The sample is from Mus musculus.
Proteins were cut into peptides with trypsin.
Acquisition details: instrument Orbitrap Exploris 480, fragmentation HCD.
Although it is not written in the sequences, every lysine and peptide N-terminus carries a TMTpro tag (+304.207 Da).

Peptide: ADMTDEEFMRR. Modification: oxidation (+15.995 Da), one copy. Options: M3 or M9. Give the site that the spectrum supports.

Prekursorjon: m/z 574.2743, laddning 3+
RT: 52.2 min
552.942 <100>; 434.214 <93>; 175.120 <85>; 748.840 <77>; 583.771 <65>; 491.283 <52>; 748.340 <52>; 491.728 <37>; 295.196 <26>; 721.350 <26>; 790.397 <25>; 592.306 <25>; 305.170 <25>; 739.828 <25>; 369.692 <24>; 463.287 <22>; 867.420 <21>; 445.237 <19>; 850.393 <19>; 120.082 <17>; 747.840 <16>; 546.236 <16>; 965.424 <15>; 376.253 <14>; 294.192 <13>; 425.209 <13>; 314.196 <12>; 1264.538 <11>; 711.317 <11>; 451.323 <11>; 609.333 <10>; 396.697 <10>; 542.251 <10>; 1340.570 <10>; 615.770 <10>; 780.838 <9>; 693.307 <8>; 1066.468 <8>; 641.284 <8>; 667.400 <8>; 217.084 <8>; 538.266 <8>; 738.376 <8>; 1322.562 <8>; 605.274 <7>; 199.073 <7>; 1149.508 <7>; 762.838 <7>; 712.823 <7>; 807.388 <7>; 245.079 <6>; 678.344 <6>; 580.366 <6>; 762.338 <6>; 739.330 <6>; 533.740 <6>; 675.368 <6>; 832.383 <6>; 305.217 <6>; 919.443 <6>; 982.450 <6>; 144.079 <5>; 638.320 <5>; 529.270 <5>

On the basis of y4^2 at 305.170, y6^2 at 434.214 and y7^2 at 491.728, the site that fits is M3, not M9. Position of the modification: M3. Written out: ADM[Oxidation]TDEEFMRR.

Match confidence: 0.99
Peak annotations:
y1 +R	175.12
y4 +FMR	609.33
y4^2	305.17
y5 +E	738.38
y5^2	369.69
y6 +E	867.42
y6^2	434.21
y7 +D	982.45
y7^2	491.73
y8^2 +T	542.25
y9^2 +M[Oxidation]	615.77
b1 +A	376.25
b2 +D	491.28
b3 +M[Oxidation]	638.32
y2-17	314.20
y3-17	445.24
y4-17	592.31
y6-17	850.39
y6-18^2	425.21
y8-17	1066.47
y8-17^2	533.74
y9-64^2	583.77
b4-64	675.37
b4-18	721.35
b5-64	790.40
b6-64	919.44
b6-18	965.42
a2	463.29
parent-64^3	552.94
int TD-18	199.07
int TD	217.08
int DE	245.08
Imm-F	120.08
whole tag	305.22